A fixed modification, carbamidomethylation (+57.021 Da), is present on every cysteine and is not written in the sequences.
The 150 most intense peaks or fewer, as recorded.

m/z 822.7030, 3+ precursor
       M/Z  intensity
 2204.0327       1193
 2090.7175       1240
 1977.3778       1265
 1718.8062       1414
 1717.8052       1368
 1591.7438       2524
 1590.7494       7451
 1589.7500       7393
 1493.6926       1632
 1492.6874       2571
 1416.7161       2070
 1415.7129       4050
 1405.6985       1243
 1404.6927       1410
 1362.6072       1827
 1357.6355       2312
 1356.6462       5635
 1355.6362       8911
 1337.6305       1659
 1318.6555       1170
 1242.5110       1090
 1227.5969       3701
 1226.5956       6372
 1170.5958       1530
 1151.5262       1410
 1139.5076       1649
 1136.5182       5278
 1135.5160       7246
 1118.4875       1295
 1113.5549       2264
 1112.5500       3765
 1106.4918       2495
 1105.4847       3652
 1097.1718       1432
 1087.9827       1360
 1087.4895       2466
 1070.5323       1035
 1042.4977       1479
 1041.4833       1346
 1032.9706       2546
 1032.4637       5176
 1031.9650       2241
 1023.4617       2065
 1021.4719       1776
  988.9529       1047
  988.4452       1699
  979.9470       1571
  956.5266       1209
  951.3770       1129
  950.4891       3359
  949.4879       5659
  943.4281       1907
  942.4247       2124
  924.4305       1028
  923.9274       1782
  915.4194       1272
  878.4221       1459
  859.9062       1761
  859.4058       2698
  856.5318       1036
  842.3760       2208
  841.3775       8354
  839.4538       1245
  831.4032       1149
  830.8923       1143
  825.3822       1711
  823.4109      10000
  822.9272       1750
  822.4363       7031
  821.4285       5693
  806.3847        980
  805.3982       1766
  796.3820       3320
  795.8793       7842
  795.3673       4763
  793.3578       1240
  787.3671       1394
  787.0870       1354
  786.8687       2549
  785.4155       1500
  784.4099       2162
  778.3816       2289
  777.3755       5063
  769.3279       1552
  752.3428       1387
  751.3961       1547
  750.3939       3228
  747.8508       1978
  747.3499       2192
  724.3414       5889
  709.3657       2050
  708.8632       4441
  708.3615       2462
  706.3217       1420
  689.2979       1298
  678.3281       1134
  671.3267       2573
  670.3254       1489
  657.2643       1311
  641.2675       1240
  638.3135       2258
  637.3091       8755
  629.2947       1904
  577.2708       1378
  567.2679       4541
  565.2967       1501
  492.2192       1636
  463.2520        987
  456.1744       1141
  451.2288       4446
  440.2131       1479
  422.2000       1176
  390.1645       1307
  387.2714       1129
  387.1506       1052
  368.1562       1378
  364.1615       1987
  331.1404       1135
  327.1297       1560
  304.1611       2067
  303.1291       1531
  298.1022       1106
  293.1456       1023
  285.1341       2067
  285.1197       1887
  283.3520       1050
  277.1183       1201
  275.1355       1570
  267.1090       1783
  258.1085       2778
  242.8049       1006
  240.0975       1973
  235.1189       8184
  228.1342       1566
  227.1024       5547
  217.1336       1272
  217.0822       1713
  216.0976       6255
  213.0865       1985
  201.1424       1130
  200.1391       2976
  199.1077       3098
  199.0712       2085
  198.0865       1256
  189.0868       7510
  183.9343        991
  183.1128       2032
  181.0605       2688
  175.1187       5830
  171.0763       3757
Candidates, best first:
* TSSQSEEGAPHENYQALWFER, 99%
Mods: none
Elemental formula: C107H152N30O38
Calculated mass: 2465.0884 Da
Explained intensity: 39%
Cleavages seen: 17 of 20
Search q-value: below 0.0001
From protein: Oxysterol-binding protein (LOC127379171, A0A8C4EDV9)
Position in protein: 708-728
Organism: Dicentrarchus labrax
Fragment ions: 171.0763 (b(2)-H2O+) | 175.1187 (y(1)+) | 189.0868 (b(2)+) | 258.1085 (b(3)-H2O+) | 285.1197 (internal SSQ-H2O) | 303.1291 (internal SSQ) | 304.1611 (y(2)+) | 364.1615 (internal PHE) | 387.1506 (b(4)-NH3+) | 390.1645 (internal SSQS) | 451.2288 (y(3)+) | 637.3091 (y(4)+) | 638.3135 (y(4)+ isotope) | 641.2675 (internal PHENY) | 678.3281 (y(10)++) | 750.3939 (y(5)+) | 751.3961 (y(5)+ isotope) | 769.3279 (internal PHENYQ) | 786.8687 (y(12)-NH3++) | 787.3671 (y(12)-NH3++ isotope) | 830.8923 (y(13)++) | 859.4058 (y(14)++) | 859.9062 (y(14)++ isotope) | 915.4194 (y(15)-NH3++) | 923.9274 (y(15)++) | 924.4305 (y(15)++ isotope) | 949.4879 (y(7)+) | 950.4891 (y(7)+ isotope) | 988.4452 (y(16)++) | 988.9529 (y(16)++ isotope) | 1031.9650 (y(17)++) | 1032.4637 (y(17)++ isotope) | 1032.9706 (y(17)++ 2nd isotope) | 1087.4895 (y(18)-NH3++) | 1087.9827 (y(18)-NH3++ isotope) | 1112.5500 (y(8)+) | 1113.5549 (y(8)+ isotope) | 1139.5076 (y(19)++) | 1226.5956 (y(9)+) | 1227.5969 (y(9)+ isotope) | 1337.6305 (y(10)-H2O+) | 1355.6362 (y(10)+) | 1356.6462 (y(10)+ isotope) | 1492.6874 (y(11)+) | 1493.6926 (y(11)+ isotope) | 1589.7500 (y(12)+) | 1590.7494 (y(12)+ isotope) | 1591.7438 (y(12)+ 2nd isotope) | 1717.8052 (y(14)+) | 1718.8062 (y(14)+ isotope)

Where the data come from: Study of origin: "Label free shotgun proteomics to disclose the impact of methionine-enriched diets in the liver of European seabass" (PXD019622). The sample comes from Dicentrarchus labrax. Liver protein extracted in urea/thiourea/CHAPS, 2-D cleanup, SP3 preparation, Trypsin/LysC digestion; nanoLC on 50 cm C18 EASY-Spray column coupled to Q Exactive, positive DDA top-10 HCD; TOP3 precursor-intensity label-free quantification. Proteolysis: trypsin. The instrument was Q Exactive.